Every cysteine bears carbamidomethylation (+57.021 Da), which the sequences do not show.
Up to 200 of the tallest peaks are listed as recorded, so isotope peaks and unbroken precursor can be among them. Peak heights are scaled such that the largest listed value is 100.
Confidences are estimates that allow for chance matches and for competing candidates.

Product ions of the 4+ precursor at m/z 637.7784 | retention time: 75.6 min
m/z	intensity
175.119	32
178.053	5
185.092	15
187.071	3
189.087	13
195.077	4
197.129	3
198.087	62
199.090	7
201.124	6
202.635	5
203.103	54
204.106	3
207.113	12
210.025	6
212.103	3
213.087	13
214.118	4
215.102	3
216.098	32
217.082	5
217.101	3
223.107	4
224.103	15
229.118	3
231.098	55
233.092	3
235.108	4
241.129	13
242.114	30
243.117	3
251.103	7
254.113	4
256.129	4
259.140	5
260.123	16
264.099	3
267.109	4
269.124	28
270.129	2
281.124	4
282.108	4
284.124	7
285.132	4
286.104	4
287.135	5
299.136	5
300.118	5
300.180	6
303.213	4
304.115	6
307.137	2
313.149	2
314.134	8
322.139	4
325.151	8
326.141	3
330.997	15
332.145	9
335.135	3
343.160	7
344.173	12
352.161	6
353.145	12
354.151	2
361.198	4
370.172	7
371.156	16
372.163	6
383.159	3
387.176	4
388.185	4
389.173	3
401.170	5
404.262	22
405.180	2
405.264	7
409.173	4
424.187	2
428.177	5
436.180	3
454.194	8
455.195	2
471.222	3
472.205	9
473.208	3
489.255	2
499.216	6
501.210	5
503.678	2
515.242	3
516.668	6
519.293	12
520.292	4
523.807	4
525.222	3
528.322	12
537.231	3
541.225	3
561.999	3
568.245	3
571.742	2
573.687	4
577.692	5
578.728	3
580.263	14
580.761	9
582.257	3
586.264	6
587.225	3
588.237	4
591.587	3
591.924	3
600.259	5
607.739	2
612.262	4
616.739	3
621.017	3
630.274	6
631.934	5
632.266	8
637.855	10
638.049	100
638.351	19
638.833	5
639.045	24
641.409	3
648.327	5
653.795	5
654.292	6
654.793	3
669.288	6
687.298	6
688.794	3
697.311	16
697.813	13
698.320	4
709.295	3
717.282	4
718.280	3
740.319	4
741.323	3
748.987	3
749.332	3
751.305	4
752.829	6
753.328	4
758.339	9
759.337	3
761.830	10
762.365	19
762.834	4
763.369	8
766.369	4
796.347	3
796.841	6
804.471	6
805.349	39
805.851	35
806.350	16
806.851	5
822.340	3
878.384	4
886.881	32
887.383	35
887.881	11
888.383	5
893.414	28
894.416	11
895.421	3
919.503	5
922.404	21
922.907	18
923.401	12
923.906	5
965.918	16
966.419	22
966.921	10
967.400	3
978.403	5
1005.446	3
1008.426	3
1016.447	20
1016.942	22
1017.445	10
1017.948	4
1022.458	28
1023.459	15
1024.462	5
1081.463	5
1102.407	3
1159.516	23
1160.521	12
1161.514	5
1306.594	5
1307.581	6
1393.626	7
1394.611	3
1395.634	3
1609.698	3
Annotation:
175.119	y1
303.213	y2
404.262	y3
202.635	y3^2
519.293	y4
648.327	y5
762.365	y6
893.414	y7
1022.458	y8
1159.516	y9
580.263	y9^2
387.176	y9^3
1306.594	y10
653.795	y10^2
1393.626	y11
697.311	y11^2
761.830	y12^2
1609.698	y13
805.349	y13^2
537.231	y13^3
886.881	y14^2
591.587	y14^3
922.404	y15^2
965.918	y16^2
1016.447	y17^2
216.098	b3
287.135	b4
388.185	b5
571.742	y9-NH3^2
688.794	y11-NH3^2
752.829	y12-H2O^2
796.347	y13-H2O^2
796.841	y13-NH3^2
198.087	b3-H2O
269.124	b4-H2O
370.172	b5-H2O
499.216	b6-H2O
600.259	b7-H2O
687.298	b8-H2O
758.339	b9-H2O
1008.426	b11-H2O
259.140	a4
189.087	int TS
203.103	int TE-CO
207.113	int AY-CO
213.087	int TE-H2O
217.082	int SE
223.107	int YS-CO
231.098	int TE
233.092	int YS-H2O
235.108	int AY
242.114	int SAT-H2O
251.103	int YS
260.123	int SAT
267.109	int HE
286.104	int SES-H2O
304.115	int SES
314.134	int TET-H2O
322.139	int SAY
332.145	int TET
409.173	int SAYS
501.210	int ESFH
199.090	b3-H2O iso1
204.106	int TE-CO iso1
217.101	b3 iso1
243.117	int SAT-H2O iso1
270.129	b4-H2O iso1
405.264	y3 iso1
520.292	y4 iso1
580.761	y9^2 iso1
591.924	y14^3 iso1
654.292	y10^2 iso1
654.793	y10^2 iso2
697.813	y11^2 iso1
698.320	y11^2 iso2
753.328	y12-H2O^2 iso1
759.337	b9-H2O iso1
763.369	y6 iso1
805.851	y13^2 iso1
806.350	y13^2 iso2
806.851	y13^2 iso3
887.383	y14^2 iso1
887.881	y14^2 iso2
888.383	y14^2 iso3
894.416	y7 iso1
895.421	y7 iso2
922.907	y15^2 iso1
923.401	y15^2 iso2
923.906	y15^2 iso3
966.419	y16^2 iso1
966.921	y16^2 iso2
1016.942	y17^2 iso1
1017.445	y17^2 iso2
1017.948	y17^2 iso3
1023.459	y8 iso1
1024.462	y8 iso2
1160.521	y9 iso1
1161.514	y9 iso2
Sequence: GASATETSAYSESFHEMNEDTKR (0.99)
Modifications: none | Formula: C104H158N30O43S | Calculated monoisotopic mass: 2547.0820 Da | Mass error: +1.0 ppm | Protein match: Uncharacterized protein (LtaPh_3001100, A0A640KMV1) | Position in protein: 151-173 | Protein's organism: Leishmania tarentolae | Neutral mass: 2547.084 Da | Stretches of unproven order: G1-S3

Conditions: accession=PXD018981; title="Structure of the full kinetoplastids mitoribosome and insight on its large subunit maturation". Species in the dataset: Leishmania tarentolae and Trypanosoma cruzi cruzi. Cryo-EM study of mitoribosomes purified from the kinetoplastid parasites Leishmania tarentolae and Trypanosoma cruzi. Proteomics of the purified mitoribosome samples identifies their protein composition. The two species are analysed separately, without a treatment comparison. Cleavage enzyme: trypsin. The instrument in this experiment was Q Exactive; ions were fragmented by HCD.